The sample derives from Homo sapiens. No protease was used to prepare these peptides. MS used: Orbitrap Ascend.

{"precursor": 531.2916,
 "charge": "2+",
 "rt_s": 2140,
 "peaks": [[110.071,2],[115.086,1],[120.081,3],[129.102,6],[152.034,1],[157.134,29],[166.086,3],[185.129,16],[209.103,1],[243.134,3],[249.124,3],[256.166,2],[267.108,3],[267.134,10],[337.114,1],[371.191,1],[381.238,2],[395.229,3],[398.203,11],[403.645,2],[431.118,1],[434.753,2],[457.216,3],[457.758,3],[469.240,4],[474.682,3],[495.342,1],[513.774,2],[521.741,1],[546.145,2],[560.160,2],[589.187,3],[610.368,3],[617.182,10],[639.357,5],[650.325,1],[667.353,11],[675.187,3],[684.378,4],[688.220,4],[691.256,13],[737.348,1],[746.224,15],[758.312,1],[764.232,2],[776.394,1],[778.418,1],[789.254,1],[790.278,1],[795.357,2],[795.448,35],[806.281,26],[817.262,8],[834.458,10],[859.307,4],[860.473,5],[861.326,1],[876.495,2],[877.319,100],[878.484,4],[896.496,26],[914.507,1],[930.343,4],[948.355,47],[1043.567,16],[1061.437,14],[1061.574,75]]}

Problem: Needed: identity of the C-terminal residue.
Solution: It is phenylalanine (F).

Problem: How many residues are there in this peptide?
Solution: 9 residues in total.

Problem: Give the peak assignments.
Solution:
immonium F: 120.08
y1: 166.09
y2-18: 249.12
y2: 267.13
y6^2: 381.24
y3: 395.23
b4: 457.22
a6: 639.36
b6-17: 650.33
b6: 667.35
b7-17: 778.42
b7: 795.45
y7: 876.50
b8-18: 878.48
b8: 896.50
precursor: 1061.57

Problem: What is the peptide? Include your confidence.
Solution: GQDRPIKTF
Confidence in the match: near certain